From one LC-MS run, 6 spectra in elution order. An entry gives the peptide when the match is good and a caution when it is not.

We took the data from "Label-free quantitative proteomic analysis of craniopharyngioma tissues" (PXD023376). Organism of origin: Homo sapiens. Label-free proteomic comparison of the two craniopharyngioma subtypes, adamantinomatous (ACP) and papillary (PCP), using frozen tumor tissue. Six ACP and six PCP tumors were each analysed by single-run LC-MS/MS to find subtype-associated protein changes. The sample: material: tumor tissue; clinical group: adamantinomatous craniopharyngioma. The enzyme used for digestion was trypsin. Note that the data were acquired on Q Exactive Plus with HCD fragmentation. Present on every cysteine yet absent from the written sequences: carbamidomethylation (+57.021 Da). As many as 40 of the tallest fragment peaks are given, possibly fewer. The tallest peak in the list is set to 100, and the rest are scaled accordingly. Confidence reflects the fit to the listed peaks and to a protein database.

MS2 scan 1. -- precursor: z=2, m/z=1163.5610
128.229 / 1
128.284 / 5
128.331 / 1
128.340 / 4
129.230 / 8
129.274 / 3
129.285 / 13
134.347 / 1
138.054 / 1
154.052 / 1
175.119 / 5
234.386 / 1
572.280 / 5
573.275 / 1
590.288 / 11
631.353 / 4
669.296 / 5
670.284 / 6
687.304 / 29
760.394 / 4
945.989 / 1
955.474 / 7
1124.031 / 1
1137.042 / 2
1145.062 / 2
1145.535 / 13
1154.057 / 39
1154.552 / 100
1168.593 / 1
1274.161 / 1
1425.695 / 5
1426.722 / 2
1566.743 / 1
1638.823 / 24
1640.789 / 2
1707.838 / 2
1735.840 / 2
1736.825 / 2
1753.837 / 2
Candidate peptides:
* QSAERN[+0.9840]SNLVGAAHEELQQSR isolated at M+1 | 90%
Fragment annotation:
- 1154.552: precursor-NH3 2+
- 1154.057: precursor-H2O 2+
- 687.304: b6
- 1638.823: y15
- 955.474: y17 2+
- 670.284: b6-NH3
- 572.280: b5
- 175.119: y1
- 669.296: b6-H2O
- 631.353: y5
- 760.394: y6
- 1736.825: y16-NH3
- 1753.837: y16
- 1735.840: y16-H2O
- 1168.593: y10

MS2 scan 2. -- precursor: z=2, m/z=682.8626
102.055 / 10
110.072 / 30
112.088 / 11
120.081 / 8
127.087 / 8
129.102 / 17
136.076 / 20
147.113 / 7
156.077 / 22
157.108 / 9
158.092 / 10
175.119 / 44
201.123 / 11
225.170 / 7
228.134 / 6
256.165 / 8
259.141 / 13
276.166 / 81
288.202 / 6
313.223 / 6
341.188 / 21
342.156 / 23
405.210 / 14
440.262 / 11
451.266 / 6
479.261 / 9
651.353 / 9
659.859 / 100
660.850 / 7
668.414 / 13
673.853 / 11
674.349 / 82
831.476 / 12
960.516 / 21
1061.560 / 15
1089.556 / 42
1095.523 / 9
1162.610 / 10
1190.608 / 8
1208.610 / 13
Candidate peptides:
* RIS[+27.9949]GLIYEETR | 85%
Fragment annotation:
- 674.349: precursor-NH3 2+
- 276.166: y2
- 175.119: y1
- 1089.556: b9
- 960.516: b8
- 136.076: imm(Y)
- 1061.560: a9
- 405.210: y3
- 259.141: y2-NH3
- 1208.610: y10
- 668.414: b6
- 831.476: b7
- 673.853: precursor-H2O 2+
- 112.088: imm(R-NH3)
- 158.092: y1-NH3
- 102.055: imm(E)
- 1162.610: a10
- 157.108: y1-H2O
- 1095.523: y9
- 1190.608: b10

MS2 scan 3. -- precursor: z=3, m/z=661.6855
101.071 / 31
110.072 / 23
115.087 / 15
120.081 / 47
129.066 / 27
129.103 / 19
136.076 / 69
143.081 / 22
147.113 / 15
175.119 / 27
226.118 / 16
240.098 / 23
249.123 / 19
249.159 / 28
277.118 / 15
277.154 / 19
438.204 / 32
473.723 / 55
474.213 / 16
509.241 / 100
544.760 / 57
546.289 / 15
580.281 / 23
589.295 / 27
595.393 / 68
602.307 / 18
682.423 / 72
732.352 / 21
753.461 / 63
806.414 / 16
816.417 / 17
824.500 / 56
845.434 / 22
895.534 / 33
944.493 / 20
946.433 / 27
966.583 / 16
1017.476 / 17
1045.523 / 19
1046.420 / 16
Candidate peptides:
* PQHPAASEGAAAAAASPPLLR | 99%
Peptide ends: one end was not made by the enzyme
Fragment annotation:
- 509.241: b11 2+
- 682.423: y6
- 595.393: y5
- 753.461: y7
- 544.760: b12 2+
- 824.500: y8
- 473.723: b10 2+
- 895.534: y9
- 438.204: b9 2+
- 101.071: imm(Q)
- 175.119: y1
- 129.066: internal GA
- 946.433: b10
- 110.072: imm(H)
- 580.281: b13 2+
- 143.081: internal AA
- 602.307: b6
- 1017.476: b11
- 226.118: b2
- 115.087: internal AA-CO

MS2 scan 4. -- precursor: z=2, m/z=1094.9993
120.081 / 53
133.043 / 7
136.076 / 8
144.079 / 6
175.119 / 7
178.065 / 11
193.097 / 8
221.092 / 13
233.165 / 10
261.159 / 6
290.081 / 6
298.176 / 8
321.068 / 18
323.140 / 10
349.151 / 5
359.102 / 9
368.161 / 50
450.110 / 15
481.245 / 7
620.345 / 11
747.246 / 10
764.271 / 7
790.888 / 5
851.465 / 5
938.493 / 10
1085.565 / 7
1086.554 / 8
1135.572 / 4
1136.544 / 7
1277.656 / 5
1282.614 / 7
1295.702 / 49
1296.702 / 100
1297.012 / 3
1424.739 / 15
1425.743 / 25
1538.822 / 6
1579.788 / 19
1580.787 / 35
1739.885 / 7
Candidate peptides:
* CCESN[+0.9840]LEPLFSGYIETLR | 20%
* CCESNLEPLFSGYIETLR isolated at M+1 | 15%
Fragment annotation, assuming the first:
- 120.081: imm(F)
- 1295.702: y11
- 1425.743: y12 13C
- 321.068: b2
- 450.110: b3
- 1424.739: y12
- 747.246: b6-H2O
- 938.493: y8
- 136.076: imm(Y)
- 1739.885: y15
- 1085.565: y9
- 175.119: y1
- 133.043: a1
- 851.465: y7

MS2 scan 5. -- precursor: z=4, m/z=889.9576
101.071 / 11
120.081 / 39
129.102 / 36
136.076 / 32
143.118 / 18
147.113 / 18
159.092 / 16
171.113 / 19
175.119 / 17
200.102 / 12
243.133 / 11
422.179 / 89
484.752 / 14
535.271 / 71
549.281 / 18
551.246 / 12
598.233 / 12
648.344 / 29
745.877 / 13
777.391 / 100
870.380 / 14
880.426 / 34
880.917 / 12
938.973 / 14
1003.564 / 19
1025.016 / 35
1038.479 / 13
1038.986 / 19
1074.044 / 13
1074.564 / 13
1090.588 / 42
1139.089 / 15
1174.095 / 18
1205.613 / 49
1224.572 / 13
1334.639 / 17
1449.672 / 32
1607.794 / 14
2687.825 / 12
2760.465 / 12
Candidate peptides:
* QSKPVTTPEEIAQVATISAN[+0.9840]GDKEIGNIISDAMK | 85%
Fragment annotation:
- 129.102: y1-H2O
- 1025.016: y20 2+
- 1174.095: y23 2+
- 549.281: b10 2+
- 147.113: y1
- 484.752: b9 2+
- 938.973: y18 2+
- 1074.564: y21 2+
- 745.877: y14 2+
- 551.246: y5
- 101.071: a1

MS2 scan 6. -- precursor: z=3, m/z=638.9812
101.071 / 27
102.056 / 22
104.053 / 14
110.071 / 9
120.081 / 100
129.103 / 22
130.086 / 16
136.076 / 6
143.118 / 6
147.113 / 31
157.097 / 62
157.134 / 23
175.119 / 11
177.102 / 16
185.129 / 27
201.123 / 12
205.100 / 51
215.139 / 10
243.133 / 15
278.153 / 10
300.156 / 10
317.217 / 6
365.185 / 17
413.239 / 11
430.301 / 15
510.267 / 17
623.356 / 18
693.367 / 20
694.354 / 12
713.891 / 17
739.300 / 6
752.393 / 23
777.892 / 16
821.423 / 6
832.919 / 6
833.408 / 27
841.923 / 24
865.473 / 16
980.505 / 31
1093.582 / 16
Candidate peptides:
* TMQNLEIELQSQLSMK + a sodium ion in place of a proton (+21.982 Da) (site open) | 40%
Fragment annotation:
- 205.100: a2
- 147.113: y1
- 833.408: y14-NH3 2+
- 101.071: imm(Q)
- 841.923: y14 2+
- 129.103: y1-H2O
- 102.056: imm(E)
- 365.185: y3
- 777.892: y13 2+
- 130.086: y1-NH3
- 104.053: imm(M)
- 278.153: y2
- 832.919: y14-H2O 2+
- 821.423: y7